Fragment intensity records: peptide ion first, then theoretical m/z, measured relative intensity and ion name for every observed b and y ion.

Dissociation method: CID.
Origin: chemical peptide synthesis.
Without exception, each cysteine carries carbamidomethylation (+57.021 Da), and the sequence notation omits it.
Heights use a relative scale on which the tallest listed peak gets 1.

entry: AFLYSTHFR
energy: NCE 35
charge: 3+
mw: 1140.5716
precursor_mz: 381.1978
peakList:
  - [175.119, 0.008, "y1"]
  - [219.113, 1.000, "b2"]
  - [230.127, 0.009, "y3++"]
  - [280.651, 0.025, "y4++"]
  - [322.187, 0.021, "y2"]
  - [324.167, 0.110, "y5++"]
  - [332.197, 0.181, "b3"]
  - [405.698, 0.919, "y6++"]
  - [410.703, 0.002, "b7++"]
  - [459.246, 0.015, "y3"]
  - [495.260, 0.014, "b4"]
  - [535.775, 0.271, "y8++"]
  - [560.294, 0.018, "y4"]
  - [582.292, 0.004, "b5"]
  - [647.326, 0.101, "y5"]
  - [810.389, 0.006, "y6"]
  - [820.399, 0.001, "b7"]

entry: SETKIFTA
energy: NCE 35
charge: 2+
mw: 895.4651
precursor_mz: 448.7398
peakList:
  - [191.103, 0.110, "y2"]
  - [217.082, 0.422, "b2"]
  - [290.179, 0.003, "y5++"]
  - [318.130, 0.053, "b3"]
  - [338.171, 0.055, "y3"]
  - [340.703, 0.005, "y6++"]
  - [353.692, 0.004, "b6++"]
  - [404.216, 0.279, "b7++"]
  - [405.224, 0.015, "y7++"]
  - [451.255, 0.001, "y4"]
  - [559.309, 0.060, "b5"]
  - [579.350, 0.091, "y5"]
  - [680.398, 1.000, "y6"]
  - [706.377, 0.172, "b6"]
  - [807.425, 0.129, "b7"]
  - [809.440, 0.005, "y7"]

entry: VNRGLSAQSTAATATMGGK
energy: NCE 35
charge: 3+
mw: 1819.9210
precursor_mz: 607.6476
peakList:
  - [204.134, 0.029, "y2"]
  - [214.119, 0.001, "b2"]
  - [214.124, 0.001, "b4++"]
  - [247.126, 0.006, "y5++"]
  - [261.156, 0.077, "y3"]
  - [282.644, 0.013, "y6++"]
  - [314.182, 0.016, "b6++"]
  - [333.168, 0.019, "y7++"]
  - [349.701, 0.031, "b7++"]
  - [368.687, 0.024, "y8++"]
  - [370.220, 0.042, "b3"]
  - [392.196, 0.149, "y4"]
  - [404.205, 0.018, "y9++"]
  - [413.730, 0.254, "b8++"]
  - [427.241, 0.025, "b4"]
  - [457.246, 0.157, "b9++"]
  - [493.244, 0.417, "y5"]
  - [507.770, 0.344, "b10++"]
  - [540.325, 0.152, "b5"]
  - [543.289, 0.632, "b11++"]
  - [562.274, 0.104, "y12++"]
  - [564.281, 0.536, "y6"]
  - [578.807, 0.348, "b12++"]
  - [627.357, 0.048, "b6"]
  - [629.331, 0.260, "b13++"]
  - [641.309, 0.054, "y14++"]
  - [665.329, 0.676, "y7"]
  - [698.394, 0.119, "b7"]
  - [715.373, 0.154, "b15++"]
  - [726.362, 0.023, "y16++"]
  - [736.366, 1.000, "y8"]
  - [780.894, 0.108, "b16++"]
  - [804.412, 0.042, "y17++"]
  - [807.403, 0.441, "y9"]
  - [809.404, 0.177, "b17++"]
  - [826.453, 0.135, "b8"]
  - [837.915, 0.088, "b18++"]
  - [861.434, 0.022, "y18++"]
  - [908.451, 0.149, "y10"]
  - [913.485, 0.053, "b9"]
  - [995.483, 0.131, "y11"]
  - [1014.533, 0.037, "b10"]
  - [1085.570, 0.030, "b11"]
  - [1156.607, 0.005, "b12"]

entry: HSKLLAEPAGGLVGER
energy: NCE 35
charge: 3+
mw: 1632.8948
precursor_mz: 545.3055
peakList:
  - [175.119, 0.015, "y1"]
  - [177.100, 0.002, "b3++"]
  - [181.095, 0.006, "y3++"]
  - [225.098, 0.017, "b2"]
  - [287.171, 0.012, "y5++"]
  - [290.184, 0.005, "b5++"]
  - [304.162, 0.008, "y2"]
  - [315.682, 0.007, "y6++"]
  - [325.703, 0.013, "b6++"]
  - [344.193, 0.012, "y7++"]
  - [353.193, 0.012, "b3"]
  - [361.183, 0.143, "y3"]
  - [390.224, 0.169, "b7++"]
  - [428.238, 1.000, "y9++"]
  - [438.751, 0.127, "b8++"]
  - [460.251, 0.202, "y4"]
  - [466.277, 0.021, "b4"]
  - [474.269, 0.264, "b9++"]
  - [492.759, 0.041, "y10++"]
  - [502.780, 0.153, "b10++"]
  - [528.278, 0.068, "y11++"]
  - [531.291, 0.070, "b11++"]
  - [573.336, 0.060, "y5"]
  - [579.361, 0.045, "b5"]
  - [584.820, 0.006, "y12++"]
  - [587.833, 0.128, "b12++"]
  - [630.357, 0.096, "y6"]
  - [637.367, 0.041, "b13++"]
  - [641.362, 0.008, "y13++"]
  - [650.398, 0.059, "b6"]
  - [665.878, 0.016, "b14++"]
  - [687.378, 0.358, "y7"]
  - [705.409, 0.029, "y14++"]
  - [730.399, 0.042, "b15++"]
  - [748.925, 0.093, "y15++"]
  - [758.416, 0.122, "y8"]
  - [779.441, 0.367, "b7"]
  - [855.468, 0.285, "y9"]
  - [876.494, 0.014, "b8"]
  - [947.531, 0.004, "b9"]
  - [984.511, 0.005, "y10"]
  - [1004.552, 0.004, "b10"]
  - [1055.548, 0.002, "y11"]
  - [1061.574, 0.003, "b11"]
  - [1168.632, 0.001, "y12"]
  - [1174.658, 0.001, "b12"]

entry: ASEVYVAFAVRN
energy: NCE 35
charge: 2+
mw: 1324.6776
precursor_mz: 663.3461
peakList:
  - [288.119, 0.044, "b3"]
  - [289.162, 0.108, "y2"]
  - [339.190, 0.017, "y6++"]
  - [387.187, 0.049, "b4"]
  - [388.230, 0.136, "y3"]
  - [459.267, 0.111, "y4"]
  - [470.256, 0.017, "y8++"]
  - [550.251, 1.000, "b5"]
  - [584.311, 0.029, "y10++"]
  - [597.319, 0.971, "b11++"]
  - [606.336, 0.188, "y5"]
  - [649.319, 0.122, "b6"]
  - [677.373, 0.128, "y6"]
  - [720.356, 0.120, "b7"]
  - [776.441, 0.065, "y7"]
  - [867.425, 0.094, "b8"]
  - [938.462, 0.087, "b9"]
  - [939.505, 0.163, "y8"]
  - [1037.530, 0.149, "b10"]
  - [1038.573, 0.103, "y9"]
  - [1167.616, 0.001, "y10"]
  - [1193.631, 0.078, "b11"]